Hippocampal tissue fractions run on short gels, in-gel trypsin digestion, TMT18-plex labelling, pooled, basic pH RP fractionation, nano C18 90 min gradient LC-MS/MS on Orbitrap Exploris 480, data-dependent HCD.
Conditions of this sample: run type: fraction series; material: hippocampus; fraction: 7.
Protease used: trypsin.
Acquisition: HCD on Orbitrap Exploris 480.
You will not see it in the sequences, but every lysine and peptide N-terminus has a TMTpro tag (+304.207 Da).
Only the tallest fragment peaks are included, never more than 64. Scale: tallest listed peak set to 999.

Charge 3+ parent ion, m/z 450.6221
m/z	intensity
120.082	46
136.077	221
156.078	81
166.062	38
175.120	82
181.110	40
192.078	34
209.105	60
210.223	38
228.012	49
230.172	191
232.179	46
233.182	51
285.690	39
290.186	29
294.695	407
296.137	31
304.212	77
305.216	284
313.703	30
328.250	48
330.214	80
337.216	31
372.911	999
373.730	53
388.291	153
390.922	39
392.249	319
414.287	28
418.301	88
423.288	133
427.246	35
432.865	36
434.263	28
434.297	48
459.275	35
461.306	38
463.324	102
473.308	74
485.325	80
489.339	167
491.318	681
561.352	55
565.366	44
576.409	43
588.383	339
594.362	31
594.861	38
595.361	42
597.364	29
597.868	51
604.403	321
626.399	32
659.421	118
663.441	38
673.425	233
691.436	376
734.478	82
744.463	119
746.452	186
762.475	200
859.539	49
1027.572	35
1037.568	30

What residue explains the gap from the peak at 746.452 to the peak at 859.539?
Spacing 113.087 -> leucine or isoleucine (L/I), residue mass 113.084.

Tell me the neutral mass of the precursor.
Mass (neutral) 1348.844 Da, computed as (m/z − 1.00728) × 3.

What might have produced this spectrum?
1. SVISAHK, 0.99

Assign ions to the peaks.
y2+ +HK (588.383) | y2++ (294.695) | y3+ +A (659.421) | y3++ (330.214) | y4+ +S (746.452) | y4++ (373.730) | y5+ +I (859.539) | b1+ +S (392.249) | b2+ +V (491.318) | b3+ +I (604.403) | b4+ +S (691.436) | b5+ +A (762.475) | y1-NH3+ (434.297) | b2-H2O+ (473.308) | b4-H2O+ (673.425) | b5-H2O+ (744.463) | a2+ (463.324) | a3+ (576.409) | a4+ (663.441) | a5+ (734.478) | AH-CO internal (181.110) | AH internal (209.105) | SAH internal (296.137) | tag ion (305.216)

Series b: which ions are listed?
b1, b2, b3, b4 and b5.

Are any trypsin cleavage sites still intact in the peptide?
It has none.

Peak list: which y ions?
y2, y3, y4 and y5.